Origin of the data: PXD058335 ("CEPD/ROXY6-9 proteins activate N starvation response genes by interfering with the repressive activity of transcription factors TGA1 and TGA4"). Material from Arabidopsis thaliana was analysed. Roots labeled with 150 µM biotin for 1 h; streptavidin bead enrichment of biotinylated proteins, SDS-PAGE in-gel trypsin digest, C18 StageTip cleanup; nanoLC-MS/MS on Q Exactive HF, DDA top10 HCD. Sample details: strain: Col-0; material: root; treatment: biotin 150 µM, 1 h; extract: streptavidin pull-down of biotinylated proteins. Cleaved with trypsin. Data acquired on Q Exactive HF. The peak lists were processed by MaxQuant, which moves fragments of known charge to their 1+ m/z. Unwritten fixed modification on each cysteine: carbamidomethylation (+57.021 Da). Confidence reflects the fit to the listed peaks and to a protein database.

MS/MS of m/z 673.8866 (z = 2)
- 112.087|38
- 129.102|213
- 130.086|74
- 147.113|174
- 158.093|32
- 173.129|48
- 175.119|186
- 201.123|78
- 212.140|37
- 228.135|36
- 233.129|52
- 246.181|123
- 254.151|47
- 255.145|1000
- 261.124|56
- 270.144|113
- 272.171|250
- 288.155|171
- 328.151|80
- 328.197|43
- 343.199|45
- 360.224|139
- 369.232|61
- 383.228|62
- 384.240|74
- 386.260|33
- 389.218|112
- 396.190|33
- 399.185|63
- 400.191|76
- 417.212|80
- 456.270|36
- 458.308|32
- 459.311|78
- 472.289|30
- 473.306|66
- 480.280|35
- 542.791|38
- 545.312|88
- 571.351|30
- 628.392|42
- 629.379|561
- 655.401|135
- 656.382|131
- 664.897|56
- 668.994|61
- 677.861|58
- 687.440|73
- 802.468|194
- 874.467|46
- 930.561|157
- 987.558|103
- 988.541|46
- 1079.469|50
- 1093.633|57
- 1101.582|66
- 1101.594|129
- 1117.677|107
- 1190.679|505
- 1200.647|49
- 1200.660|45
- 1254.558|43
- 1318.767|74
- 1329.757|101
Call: [+27.9949]-KPYKDTLINVK
Est. probability: 0.45
Alternatives: K[+27.9949]PYKDTLINVK [0.40]
Positional isomers that this scan does not fully resolve.
Assigned peaks for the first candidate:
- 112.087|38 <?>
- 129.102|213 <a1>
- 130.086|74 <y1-NH3>
- 147.113|174 <y1>
- 158.093|32 <?>
- 173.129|48 <?>
- 175.119|186 <?>
- 201.123|78 <?>
- 212.140|37 <?>
- 228.135|36 <?>
- 233.129|52 <?>
- 246.181|123 <y2>
- 254.151|47 <b2>
- 255.145|1000 <?>
- 261.124|56 <?>
- 270.144|113 <?>
- 272.171|250 <?>
- 288.155|171 <?>
- 328.151|80 <?>
- 328.197|43 <?>
- 343.199|45 <y3-NH3>
- 360.224|139 <y3>
- 369.232|61 <?>
- 383.228|62 <?>
- 384.240|74 <?>
- 386.260|33 <?>
- 389.218|112 <a3>
- 396.190|33 <?>
- 399.185|63 <?>
- 400.191|76 <b3-NH3>
- 417.212|80 <b3>
- 456.270|36 <?>
- 458.308|32 <?>
- 459.311|78 <?>
- 472.289|30 <?>
- 473.306|66 <y4>
- 480.280|35 <?>
- 542.791|38 <b9-NH3++>
- 545.312|88 <b4>
- 571.351|30 <?>
- 628.392|42 <?>
- 629.379|561 <?>
- 655.401|135 <?>
- 656.382|131 <?>
- 664.897|56 <?>
- 668.994|61 <?>
- 677.861|58 <?>
- 687.440|73 <y6>
- 802.468|194 <y7>
- 874.467|46 <b7>
- 930.561|157 <y8>
- 987.558|103 <b8>
- 988.541|46 <?>
- 1079.469|50 <?>
- 1093.633|57 <y9>
- 1101.582|66 <?>
- 1101.594|129 <b9>
- 1117.677|107 <?>
- 1190.679|505 <y10>
- 1200.647|49 <?>
- 1200.660|45 <b10>
- 1254.558|43 <?>
- 1318.767|74 <?>
- 1329.757|101 <?>